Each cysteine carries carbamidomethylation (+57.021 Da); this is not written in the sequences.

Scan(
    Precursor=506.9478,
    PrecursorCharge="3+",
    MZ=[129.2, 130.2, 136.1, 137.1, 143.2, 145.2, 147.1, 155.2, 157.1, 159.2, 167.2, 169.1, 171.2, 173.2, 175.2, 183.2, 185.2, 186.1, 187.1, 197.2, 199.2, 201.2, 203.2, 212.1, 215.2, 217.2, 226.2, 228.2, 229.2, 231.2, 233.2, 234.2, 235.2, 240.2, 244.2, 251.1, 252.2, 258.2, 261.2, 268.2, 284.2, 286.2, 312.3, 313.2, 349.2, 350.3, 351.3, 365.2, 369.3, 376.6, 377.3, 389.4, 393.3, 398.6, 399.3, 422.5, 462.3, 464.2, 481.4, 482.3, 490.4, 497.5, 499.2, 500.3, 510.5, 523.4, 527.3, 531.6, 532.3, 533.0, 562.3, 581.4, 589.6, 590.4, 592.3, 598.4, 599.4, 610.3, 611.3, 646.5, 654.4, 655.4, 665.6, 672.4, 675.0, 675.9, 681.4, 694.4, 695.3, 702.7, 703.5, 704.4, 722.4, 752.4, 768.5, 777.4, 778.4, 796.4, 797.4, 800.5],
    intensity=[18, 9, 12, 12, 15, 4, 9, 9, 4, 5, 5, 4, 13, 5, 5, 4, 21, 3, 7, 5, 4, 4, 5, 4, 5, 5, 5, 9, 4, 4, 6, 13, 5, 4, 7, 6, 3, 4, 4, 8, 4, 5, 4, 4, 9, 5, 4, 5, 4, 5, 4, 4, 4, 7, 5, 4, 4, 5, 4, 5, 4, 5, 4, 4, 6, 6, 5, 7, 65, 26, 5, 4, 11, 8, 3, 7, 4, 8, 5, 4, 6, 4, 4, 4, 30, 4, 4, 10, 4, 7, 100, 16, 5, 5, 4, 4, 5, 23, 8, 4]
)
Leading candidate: LGGLDTR(+10)PHYITR(+10)
Est. probability: 0.99
PTMs: a heavy SILAC label on R7 and a heavy SILAC label on R13 | Precursor mass error: -0.1 ppm | Explained intensity: 39% | Bonds covered: 8 of 12 | Protein: Vacuolar protein sorting-associated protein 52 homolog (VPS52, Q8N1B4) | Position in protein: 499-511 | Measured neutral mass: 1517.822 Da
Peak assignments: {"703.5": "y(12)++", "532.3": "y(8)++", "675.0": "y(11)++", "796.4": "y(6)+", "185.2": "y(1)+", "143.2": "a(2)+", "171.2": "b(2)+", "136.1": "immonium Y", "694.4": "y(12)-H2O++", "228.2": "b(3)+", "797.4": "y(6)+ isotope", "286.2": "y(2)+", "562.3": "y(4)+"}

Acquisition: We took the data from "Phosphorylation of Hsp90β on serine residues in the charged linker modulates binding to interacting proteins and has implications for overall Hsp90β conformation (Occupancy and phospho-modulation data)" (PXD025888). The analysed material came from Homo sapiens. Mass spectrometer used: Orbitrap Fusion. The fragment scans are low resolution (about ±0.5 m/z).